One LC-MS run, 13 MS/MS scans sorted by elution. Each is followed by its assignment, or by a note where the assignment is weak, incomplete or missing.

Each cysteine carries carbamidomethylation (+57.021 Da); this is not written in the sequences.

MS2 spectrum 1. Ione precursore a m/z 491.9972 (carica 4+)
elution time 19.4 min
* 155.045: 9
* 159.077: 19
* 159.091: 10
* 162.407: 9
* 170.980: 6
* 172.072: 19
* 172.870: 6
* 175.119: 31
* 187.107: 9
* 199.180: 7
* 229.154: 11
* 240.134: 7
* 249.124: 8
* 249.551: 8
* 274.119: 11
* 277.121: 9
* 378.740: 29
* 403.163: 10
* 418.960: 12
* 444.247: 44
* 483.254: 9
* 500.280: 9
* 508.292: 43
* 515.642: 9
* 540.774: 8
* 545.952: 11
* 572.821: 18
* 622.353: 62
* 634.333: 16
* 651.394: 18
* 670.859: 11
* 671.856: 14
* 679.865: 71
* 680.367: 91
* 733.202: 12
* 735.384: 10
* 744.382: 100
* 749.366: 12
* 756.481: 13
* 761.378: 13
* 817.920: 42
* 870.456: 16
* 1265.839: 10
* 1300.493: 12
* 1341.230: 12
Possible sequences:
  SAGNFEDVEKPRPAYQR as its M+1 isotope | confident
Order not fixed by the main ion series: S1-A2, G3-N4, P11-R12, P13-Q16
Ion assignments: {"744.38": "y12 2+", "680.37": "y11 2+ isotope", "679.87": "y11 2+", "622.35": "y10 2+", "444.25": "y7 2+", "508.29": "y8 2+", "817.92": "y13 2+", "175.12": "y1", "159.08": "b2", "172.07": "internal GN", "572.82": "y9 2+", "870.46": "y7-NH3", "634.33": "y5", "670.86": "y11-H2O 2+", "735.38": "y12-H2O 2+", "277.12": "internal FE", "249.12": "internal FE-CO"}

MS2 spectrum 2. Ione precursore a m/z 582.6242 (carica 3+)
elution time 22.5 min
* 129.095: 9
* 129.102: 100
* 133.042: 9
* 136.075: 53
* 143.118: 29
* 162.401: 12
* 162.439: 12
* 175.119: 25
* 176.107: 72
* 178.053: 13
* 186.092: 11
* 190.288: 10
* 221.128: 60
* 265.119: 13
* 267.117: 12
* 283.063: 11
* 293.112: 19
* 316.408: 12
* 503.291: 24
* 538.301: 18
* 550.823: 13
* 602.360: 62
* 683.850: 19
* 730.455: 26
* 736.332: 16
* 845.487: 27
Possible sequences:
  FTEYETQDKVISQR as its M+2 isotope | fairly confident
Order not fixed by the main ion series: F1-E3, Y4-Q7, I11-Q13
Ion assignments: {"602.36": "y5", "221.13": "a2", "136.08": "imm Y", "845.49": "y7", "730.46": "y6", "175.12": "y1", "503.29": "y4", "683.85": "y11 2+", "293.11": "internal EY", "265.12": "internal EY-CO"}

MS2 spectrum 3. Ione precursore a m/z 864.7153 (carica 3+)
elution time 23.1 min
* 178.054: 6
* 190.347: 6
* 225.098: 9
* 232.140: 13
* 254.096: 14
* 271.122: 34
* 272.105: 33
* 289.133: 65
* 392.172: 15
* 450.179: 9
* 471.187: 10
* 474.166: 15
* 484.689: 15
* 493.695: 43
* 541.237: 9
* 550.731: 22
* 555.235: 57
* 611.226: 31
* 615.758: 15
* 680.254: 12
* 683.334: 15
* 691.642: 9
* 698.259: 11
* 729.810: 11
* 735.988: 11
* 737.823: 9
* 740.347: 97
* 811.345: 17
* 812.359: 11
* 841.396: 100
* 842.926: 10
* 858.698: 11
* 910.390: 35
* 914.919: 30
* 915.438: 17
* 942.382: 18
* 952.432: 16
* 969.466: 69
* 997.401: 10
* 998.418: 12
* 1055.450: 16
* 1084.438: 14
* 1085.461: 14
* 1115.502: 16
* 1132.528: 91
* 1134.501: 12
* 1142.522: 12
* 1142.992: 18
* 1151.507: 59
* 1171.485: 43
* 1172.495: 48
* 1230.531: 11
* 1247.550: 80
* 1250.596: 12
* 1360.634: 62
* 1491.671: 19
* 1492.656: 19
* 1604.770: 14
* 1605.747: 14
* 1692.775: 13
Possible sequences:
  KCPTCDHSLMLDYQTGKYCGR as its M+2 isotope | confident
Order not fixed by the main ion series: K1-C2, P3-D6, G20-R21
Ion assignments: {"841.40": "y7", "740.35": "y6", "1132.53": "y9", "1247.55": "y10", "969.47": "y8", "289.13": "b2", "1360.63": "y11", "1151.51": "y19 2+", "555.24": "y4", "1171.49": "b19-NH3 2+", "493.70": "b8 2+", "271.12": "b2-H2O", "272.11": "b2-NH3", "611.23": "internal PTCDH", "914.92": "y15 2+", "1491.67": "y12", "1142.99": "y19-NH3 2+", "811.35": "b13 2+", "952.43": "y8-NH3", "1115.50": "y9-NH3", "683.33": "y5", "615.76": "b10 2+", "484.69": "b8-H2O 2+", "474.17": "internal PTCD", "392.17": "y3", "1604.77": "y13", "232.14": "y2", "698.26": "internal PTCDHS", "729.81": "b12 2+", "737.82": "y12-NH3 2+", "225.10": "internal HS", "541.24": "b9-H2O 2+", "450.18": "b7 2+"}

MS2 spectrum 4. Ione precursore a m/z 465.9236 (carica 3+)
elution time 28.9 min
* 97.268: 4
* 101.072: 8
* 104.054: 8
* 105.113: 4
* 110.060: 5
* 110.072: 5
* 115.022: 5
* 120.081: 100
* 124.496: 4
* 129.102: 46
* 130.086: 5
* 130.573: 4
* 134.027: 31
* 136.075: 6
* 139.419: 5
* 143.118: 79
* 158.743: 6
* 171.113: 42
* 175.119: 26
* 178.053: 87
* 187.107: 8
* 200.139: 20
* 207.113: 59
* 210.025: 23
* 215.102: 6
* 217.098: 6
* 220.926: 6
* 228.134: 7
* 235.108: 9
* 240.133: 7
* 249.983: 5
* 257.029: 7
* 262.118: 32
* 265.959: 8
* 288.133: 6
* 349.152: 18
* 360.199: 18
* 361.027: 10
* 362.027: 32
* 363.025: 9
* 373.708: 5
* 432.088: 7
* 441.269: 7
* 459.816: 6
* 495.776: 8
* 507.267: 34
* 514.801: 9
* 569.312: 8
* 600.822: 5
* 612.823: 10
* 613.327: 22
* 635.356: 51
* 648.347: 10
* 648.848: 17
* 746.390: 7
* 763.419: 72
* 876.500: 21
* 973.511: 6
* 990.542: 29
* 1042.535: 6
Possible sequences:
  VASFNIQKFGQR as its M+1 isotope | confident
Order not fixed by the main ion series: G10-Q11
Ion assignments: {"120.08": "imm F", "143.12": "a2", "763.42": "y6", "207.11": "internal SF-CO", "635.36": "y5", "171.11": "b2", "507.27": "y4", "262.12": "internal FN", "990.54": "y8", "175.12": "y1", "613.33": "y10 2+ isotope", "876.50": "y7", "200.14": "internal NI-CO", "349.15": "internal SFN", "360.20": "y3", "648.85": "y11 2+ isotope", "612.82": "y10 2+", "648.35": "y11 2+", "235.11": "internal SF", "101.07": "imm Q", "569.31": "y9 2+", "495.78": "y8 2+", "228.13": "internal NI", "240.13": "b3-H2O", "746.39": "y6-NH3", "973.51": "y8-NH3", "217.10": "internal SF-H2O"}

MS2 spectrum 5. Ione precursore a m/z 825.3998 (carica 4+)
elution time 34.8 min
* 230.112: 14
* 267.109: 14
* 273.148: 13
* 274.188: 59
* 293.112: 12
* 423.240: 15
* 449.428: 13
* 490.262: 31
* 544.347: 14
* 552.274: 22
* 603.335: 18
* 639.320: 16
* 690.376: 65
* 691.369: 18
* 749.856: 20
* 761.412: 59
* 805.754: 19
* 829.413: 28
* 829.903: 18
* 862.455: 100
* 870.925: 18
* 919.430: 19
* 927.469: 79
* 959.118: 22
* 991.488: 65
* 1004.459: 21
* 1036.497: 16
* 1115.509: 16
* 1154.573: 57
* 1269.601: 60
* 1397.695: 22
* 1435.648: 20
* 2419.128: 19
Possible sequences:
  ATIHESWTDGKEAMLTQKDYETASLSEVR as its M+2 isotope | fairly confident
  ATIHESWTDGKEAMLTQ[Deamidated]KDYETASLSEVR as its M+1 isotope | doubtful
Deamidation and a 13C precursor both add about 1 Da.
Order not fixed by the main ion series: A1-I3, W7-Q17, S26-E27, V28-R29
Ion assignments (first sequence): {"862.46": "y8", "927.47": "y16-NH3 2+", "991.49": "y9", "690.38": "y6", "1269.60": "y11", "761.41": "y7", "274.19": "y2", "1154.57": "y10", "490.26": "y4", "552.27": "b5", "1397.70": "y12", "1004.46": "y26 3+", "603.34": "y5", "639.32": "b6", "423.24": "b4", "267.11": "internal HE", "230.11": "internal TQ", "293.11": "internal YE"}

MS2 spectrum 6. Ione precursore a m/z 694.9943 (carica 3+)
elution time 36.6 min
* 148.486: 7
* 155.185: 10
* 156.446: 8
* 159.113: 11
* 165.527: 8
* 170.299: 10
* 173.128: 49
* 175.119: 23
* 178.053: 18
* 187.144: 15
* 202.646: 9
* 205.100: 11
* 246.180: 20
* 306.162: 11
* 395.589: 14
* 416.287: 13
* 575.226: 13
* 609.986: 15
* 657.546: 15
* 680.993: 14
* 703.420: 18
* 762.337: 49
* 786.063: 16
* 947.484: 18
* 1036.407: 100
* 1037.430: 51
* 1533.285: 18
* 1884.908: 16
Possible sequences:
  SICREMSGDVEDGMVAVVK as its M+1 isotope | fairly confident
Order not fixed by the main ion series: S1-D9, E11-D12, G13-V15, V18-K19
Ion assignments: {"1036.41": "b9", "173.13": "y3 2+", "246.18": "y2", "703.42": "y7", "947.48": "y9", "416.29": "y4"}

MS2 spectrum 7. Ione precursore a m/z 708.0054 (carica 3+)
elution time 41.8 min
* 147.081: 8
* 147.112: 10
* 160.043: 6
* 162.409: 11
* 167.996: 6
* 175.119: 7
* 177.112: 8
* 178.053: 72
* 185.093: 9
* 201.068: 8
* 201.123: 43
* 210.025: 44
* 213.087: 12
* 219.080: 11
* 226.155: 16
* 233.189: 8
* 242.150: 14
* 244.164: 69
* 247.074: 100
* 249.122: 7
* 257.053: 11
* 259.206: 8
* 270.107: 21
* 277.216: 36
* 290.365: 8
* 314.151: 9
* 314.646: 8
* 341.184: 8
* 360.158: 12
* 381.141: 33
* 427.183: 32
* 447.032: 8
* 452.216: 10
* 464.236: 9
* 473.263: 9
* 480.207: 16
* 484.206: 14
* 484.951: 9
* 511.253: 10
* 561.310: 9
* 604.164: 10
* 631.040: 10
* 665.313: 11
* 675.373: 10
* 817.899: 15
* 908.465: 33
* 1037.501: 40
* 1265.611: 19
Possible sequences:
  MDIQGPDVDIEGSGGFKMPK as its M+1 isotope | fairly confident
Order not fixed by the main ion series: M1-D2, Q4-V8, D9-I10, G12-M18
Ion assignments: {"247.07": "b2", "244.16": "y2", "1037.50": "y10", "908.47": "y9", "427.18": "internal PDVD", "270.11": "internal GPD", "1265.61": "y12", "226.16": "y2-H2O", "360.16": "b3", "219.08": "a2", "147.11": "y1"}

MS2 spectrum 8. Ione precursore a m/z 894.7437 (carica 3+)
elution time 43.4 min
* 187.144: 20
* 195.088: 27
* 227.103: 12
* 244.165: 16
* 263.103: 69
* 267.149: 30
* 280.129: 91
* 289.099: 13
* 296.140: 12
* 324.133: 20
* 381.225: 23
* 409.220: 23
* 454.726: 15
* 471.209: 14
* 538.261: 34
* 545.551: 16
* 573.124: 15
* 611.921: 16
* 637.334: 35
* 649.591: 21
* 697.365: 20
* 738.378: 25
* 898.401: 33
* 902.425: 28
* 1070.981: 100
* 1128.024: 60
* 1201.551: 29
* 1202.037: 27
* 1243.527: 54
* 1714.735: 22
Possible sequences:
  TIGHEVTCPEDTQRICQDLFFN as its M+2 isotope | fairly confident
Order not fixed by the main ion series: T1-H4, P9-D18, L19-F20, F21-N22
Ion assignments: {"1070.98": "b18 2+", "280.13": "y2", "263.10": "y2-NH3", "637.33": "b6", "538.26": "b5", "898.40": "b8", "195.09": "internal GH", "738.38": "b7", "409.22": "b4", "381.23": "a4", "324.13": "internal GHE", "187.14": "a2", "244.17": "a3", "289.10": "internal CQ", "227.10": "internal PE"}

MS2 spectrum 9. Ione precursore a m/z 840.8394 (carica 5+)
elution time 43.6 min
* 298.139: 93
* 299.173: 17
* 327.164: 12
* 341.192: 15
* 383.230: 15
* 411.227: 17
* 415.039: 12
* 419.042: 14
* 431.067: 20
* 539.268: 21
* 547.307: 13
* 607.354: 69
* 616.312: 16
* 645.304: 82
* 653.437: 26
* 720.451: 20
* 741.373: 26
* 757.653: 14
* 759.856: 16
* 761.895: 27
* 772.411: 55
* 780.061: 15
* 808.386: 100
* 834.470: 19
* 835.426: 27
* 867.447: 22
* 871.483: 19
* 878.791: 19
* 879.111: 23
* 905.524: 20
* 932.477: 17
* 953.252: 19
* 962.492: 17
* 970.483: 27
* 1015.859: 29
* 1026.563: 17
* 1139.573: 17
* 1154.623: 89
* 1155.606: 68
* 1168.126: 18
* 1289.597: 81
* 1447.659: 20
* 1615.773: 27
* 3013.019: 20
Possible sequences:
  AKLQIVEEGGEPEAIINALGPKPNIPAGTPDDETVERSNK as its M+3 isotope | leaning
  AKLQIVEEGGEPEAIIN[Deamidated]ALGPKPNIPAGTPDDETVERSNK as its M+2 isotope | doubtful
Deamidation and a 13C precursor both add about 1 Da.
Ion assignments (first sequence): {"808.39": "y15 2+", "298.14": "internal PEA", "1154.62": "b11", "645.30": "y11 2+", "1289.60": "y11", "1615.77": "y15", "970.48": "y18 2+", "741.37": "y21 3+", "653.44": "b6", "539.27": "y9 2+", "1447.66": "y13", "962.49": "y8", "411.23": "internal PEAI", "299.17": "internal INA", "616.31": "y5-NH3", "759.86": "y14 2+", "383.23": "b7-NH3 2+"}

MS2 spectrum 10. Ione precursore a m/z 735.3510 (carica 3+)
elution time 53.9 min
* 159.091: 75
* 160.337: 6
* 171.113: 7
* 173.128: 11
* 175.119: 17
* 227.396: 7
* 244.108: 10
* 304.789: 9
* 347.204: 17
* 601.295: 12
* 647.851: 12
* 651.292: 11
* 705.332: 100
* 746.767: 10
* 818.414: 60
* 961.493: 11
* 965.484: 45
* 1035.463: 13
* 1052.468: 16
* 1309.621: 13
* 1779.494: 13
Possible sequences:
  QGHEPPTFTGWFLGWDTAR as its M+1 isotope | fairly confident
Order not fixed by the main ion series: Q1-F8, T9-W11, G14-D16, T17-A18
Ion assignments: {"705.33": "y6", "159.09": "imm W", "818.41": "y7", "965.48": "y8", "347.20": "y3", "175.12": "y1", "1309.62": "y11", "601.30": "internal PPTFTG", "244.11": "internal GW", "171.11": "internal LG"}

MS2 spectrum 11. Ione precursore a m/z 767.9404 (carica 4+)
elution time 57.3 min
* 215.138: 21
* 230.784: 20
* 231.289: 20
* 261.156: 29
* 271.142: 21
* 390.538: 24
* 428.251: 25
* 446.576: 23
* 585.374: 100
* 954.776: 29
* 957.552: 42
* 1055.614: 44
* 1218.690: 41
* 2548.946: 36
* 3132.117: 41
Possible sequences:
  SKGLLTPGTSLVLLEAQAATGFVIDPVKNK as its M+1 isotope | tentative
Ion assignments: {"585.37": "y5", "1055.61": "b11", "261.16": "y2", "428.25": "b9 2+", "271.14": "internal AQA", "215.14": "internal LT"}

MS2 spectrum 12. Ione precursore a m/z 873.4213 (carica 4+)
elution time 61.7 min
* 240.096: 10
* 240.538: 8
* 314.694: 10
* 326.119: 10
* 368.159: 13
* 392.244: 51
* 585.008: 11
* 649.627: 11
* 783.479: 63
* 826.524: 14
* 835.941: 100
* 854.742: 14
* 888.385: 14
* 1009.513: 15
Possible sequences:
  QGAEPPTFTGWFQAWDPKMWETDPLERIR as its M+1 isotope | tentative
Ion assignments: {"835.94": "y13 2+", "783.48": "y6", "392.24": "y6 2+", "368.16": "b4-H2O", "240.10": "b3-NH3"}

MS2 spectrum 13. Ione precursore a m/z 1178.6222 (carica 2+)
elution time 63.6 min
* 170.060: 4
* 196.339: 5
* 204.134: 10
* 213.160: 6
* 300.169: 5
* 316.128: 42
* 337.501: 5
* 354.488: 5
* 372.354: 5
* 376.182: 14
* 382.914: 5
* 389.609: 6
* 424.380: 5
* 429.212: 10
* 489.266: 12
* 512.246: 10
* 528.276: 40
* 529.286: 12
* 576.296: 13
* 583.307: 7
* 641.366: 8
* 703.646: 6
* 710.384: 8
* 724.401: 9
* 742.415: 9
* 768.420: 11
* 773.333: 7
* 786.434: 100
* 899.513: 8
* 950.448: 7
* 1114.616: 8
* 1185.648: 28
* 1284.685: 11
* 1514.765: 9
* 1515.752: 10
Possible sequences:
  VIWEITVDDVATNLPLSLGDGK as its M+1 isotope | confident
Order not fixed by the main ion series: V1-I2, W3-E4, D8-V10, T12-N13, P15-L16, G19-D20, G21-K22
Ion assignments: {"786.43": "y8", "316.13": "internal WE", "528.28": "b4", "1185.65": "y12", "376.18": "y4", "576.30": "y6", "489.27": "y5", "768.42": "y8-H2O", "429.21": "internal IWE", "204.13": "y2", "1514.77": "y15", "724.40": "b6-H2O", "742.42": "b6", "641.37": "b5", "899.51": "y9", "1114.62": "y11", "583.31": "internal PLSLGD", "213.16": "b2", "300.17": "internal IW"}

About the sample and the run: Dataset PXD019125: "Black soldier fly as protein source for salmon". The biological material was derived from Salmo salar. The study tested how diets with graded levels of black soldier fly larvae meal or paste, replacing part of the protein of a fishmeal and plant protein control diet, affect gut health, immune response and the skin mucus proteome of pre-smolt Atlantic salmon. Seven diets (two controls, three larvae meal levels, two larvae paste levels) were fed to triplicate tanks for seven weeks, and skin mucus from three fish per diet was analysed by label-free proteomics. Sample details: material: skin mucus; time: 7 weeks of feeding. Enzyme: trypsin. Fragmentation was carried out by HCD, with Q Exactive as the instrument.